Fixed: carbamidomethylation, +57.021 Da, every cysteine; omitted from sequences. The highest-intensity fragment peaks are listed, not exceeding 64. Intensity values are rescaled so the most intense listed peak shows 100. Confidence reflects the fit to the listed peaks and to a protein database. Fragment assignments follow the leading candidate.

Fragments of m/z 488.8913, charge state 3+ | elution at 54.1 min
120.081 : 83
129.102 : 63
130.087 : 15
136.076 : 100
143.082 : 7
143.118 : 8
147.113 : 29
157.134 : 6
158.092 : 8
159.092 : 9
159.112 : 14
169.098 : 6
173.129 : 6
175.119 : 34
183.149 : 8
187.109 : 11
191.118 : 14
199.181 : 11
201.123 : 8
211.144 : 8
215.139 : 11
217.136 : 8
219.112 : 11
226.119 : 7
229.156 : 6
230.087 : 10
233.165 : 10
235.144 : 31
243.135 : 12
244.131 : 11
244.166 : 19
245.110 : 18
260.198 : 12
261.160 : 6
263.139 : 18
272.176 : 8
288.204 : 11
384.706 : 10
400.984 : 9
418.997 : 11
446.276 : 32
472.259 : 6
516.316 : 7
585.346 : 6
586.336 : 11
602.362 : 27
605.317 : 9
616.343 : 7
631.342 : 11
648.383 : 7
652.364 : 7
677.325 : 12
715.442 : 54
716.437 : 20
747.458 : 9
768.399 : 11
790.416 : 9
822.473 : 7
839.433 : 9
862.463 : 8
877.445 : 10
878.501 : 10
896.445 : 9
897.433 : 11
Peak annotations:
175.119 y1+
288.204 y2+
516.316 y4+
631.342 y5+
768.399 y6+
384.706 y6++
839.433 y7+
158.092 y1-NH3+
136.076 immonium Y
159.092 immonium W
Best match: YM[Oxidation]EWAHDVEIR
Match probability: 99%
Formula: C65H93N17O20S
Theoretical neutral mass: 1463.6503 Da
Precursor mass error: +1.2 ppm
Measured neutral mass: 1463.652 Da
Order not shown by the fragments: Y1-W4, V8-E9

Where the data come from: The sample is from Sporothrix sp. Digestion enzyme: trypsin. The peptide ions were fragmented by HCD; the mass spectrometer was Orbitrap Exploris 480.